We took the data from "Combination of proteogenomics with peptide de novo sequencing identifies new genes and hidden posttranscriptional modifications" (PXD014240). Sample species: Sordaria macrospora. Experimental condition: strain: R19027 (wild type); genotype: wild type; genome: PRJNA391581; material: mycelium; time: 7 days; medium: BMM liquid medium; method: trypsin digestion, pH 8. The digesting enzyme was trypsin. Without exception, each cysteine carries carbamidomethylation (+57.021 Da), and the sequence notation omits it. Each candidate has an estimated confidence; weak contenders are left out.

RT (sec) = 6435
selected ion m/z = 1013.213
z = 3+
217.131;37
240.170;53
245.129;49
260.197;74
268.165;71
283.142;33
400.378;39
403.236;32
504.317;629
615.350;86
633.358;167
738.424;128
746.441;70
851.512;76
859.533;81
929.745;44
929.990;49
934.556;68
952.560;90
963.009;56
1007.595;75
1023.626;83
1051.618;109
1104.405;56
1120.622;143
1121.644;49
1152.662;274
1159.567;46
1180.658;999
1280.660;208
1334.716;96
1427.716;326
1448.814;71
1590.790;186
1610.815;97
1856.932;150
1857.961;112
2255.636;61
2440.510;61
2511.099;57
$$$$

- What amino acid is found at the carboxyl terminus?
  Lysine (K).

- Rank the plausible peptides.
  1) GRLPAGSVITVEPGIYFCNFIIEPFLK	99%

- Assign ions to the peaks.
  217.131 = internal-PF-CO | 245.129 = internal-PF | 260.197 = y2 | 268.165 = internal-PGI | 504.317 = y4 | 615.350 = y5-H2O | 633.358 = y5 | 738.424 = b8 | 746.441 = y6 | 851.512 = b9 | 859.533 = y7 | 934.556 = b10-H2O | 952.560 = b10 | 1023.626 = a11 | 1051.618 = b11 | 1120.622 = y9 | 1152.662 = a12 | 1180.658 = b12 | 1280.660 = y10 | 1334.716 = b14 | 1427.716 = y11 | 1590.790 = y12 | 1857.961 = y15